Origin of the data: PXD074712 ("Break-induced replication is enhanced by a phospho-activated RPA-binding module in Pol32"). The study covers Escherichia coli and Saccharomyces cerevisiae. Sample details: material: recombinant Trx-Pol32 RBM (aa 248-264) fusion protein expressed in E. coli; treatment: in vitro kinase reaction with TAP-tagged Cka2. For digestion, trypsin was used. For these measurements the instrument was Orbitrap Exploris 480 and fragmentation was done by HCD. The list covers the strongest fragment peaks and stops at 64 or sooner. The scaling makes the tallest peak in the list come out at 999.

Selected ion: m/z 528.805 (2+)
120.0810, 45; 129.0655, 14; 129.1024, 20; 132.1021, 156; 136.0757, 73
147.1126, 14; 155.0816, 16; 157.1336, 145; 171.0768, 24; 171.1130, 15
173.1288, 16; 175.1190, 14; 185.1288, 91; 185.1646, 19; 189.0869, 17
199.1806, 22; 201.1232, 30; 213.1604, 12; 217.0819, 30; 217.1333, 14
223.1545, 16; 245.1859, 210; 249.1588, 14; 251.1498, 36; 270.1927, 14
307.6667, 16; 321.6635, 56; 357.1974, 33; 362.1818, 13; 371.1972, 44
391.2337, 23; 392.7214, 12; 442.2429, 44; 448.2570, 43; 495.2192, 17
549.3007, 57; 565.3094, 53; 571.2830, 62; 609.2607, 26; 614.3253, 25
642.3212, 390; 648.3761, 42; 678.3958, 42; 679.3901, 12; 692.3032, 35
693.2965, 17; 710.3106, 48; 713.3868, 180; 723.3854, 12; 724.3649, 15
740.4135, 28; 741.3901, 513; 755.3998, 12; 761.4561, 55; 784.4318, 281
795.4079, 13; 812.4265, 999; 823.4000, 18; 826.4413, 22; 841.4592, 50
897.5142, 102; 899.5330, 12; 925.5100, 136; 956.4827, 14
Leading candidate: LRGDEAVALL
Estimated probability: 0.99
Competing matches: none in contention
Molecular formula: C46H81N13O15 | Precursor neutral mass: 1055.595 Da | Order not shown by the fragments: L1-R2, G3-D4
Annotation:
  132.10 y(1)
  157.13 internal AL-CO
  171.11 internal AV
  185.13 internal AL
  245.19 y(2)
  270.19 b(2)
  321.66 b(6)++
  371.20 b(7)++
  442.24 b(4)
  571.28 b(5)
  614.33 a(6)
  642.32 b(6)
  723.39 b(7)-H2O
  724.36 b(7)-NH3
  741.39 b(7)
  784.43 a(8)
  812.43 b(8)
  897.51 a(9)
  925.51 b(9)